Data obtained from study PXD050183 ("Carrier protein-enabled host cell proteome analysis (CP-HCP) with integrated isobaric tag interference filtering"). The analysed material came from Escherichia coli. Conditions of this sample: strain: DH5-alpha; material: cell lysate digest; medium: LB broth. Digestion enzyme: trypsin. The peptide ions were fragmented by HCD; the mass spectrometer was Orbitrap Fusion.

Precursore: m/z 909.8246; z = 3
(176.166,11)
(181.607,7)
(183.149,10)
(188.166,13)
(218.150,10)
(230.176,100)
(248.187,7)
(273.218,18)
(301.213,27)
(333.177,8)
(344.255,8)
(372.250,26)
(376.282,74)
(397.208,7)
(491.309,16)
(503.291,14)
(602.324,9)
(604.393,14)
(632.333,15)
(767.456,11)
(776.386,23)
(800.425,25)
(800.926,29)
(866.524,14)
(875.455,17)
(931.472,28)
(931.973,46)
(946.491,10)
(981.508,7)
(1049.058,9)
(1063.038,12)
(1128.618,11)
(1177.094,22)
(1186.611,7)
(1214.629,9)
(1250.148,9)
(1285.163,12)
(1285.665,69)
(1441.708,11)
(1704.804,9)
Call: (+229.16)-AAMESGVATRPIADFDVYIDK(+229.16)
Confidence: very strong
Modified residues: a TMT 6/10/11-plex tag on the N-terminus and a TMT 6/10/11-plex tag on K21
Elemental formula: C116[13C]8H197N27[15N]2O37S
Calculated mass: 2726.4355 Da
Mass error: +6.0 ppm
Explained intensity: 57%
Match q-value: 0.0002
Protein match: NADP-dependent malic enzyme (maeB, P76558)
Order not fixed by the main ion series: S5-G6, T9-R10, P11-D14, F15-D16
Peaks accounted for:
376.28: y1
491.31: y2
604.39: y3
767.46: y4
866.52: y5
1128.62: y7
301.21: b1
372.25: b2
503.29: b3
632.33: b4
776.39: b6
875.46: b7
946.49: b8
602.32: b10++
800.43: b14++
931.47: b16++
1186.61: b10-NH3
273.22: a1
344.26: a2
397.21: int(PIAD)
800.93: b14++ isotope
931.97: b16++ isotope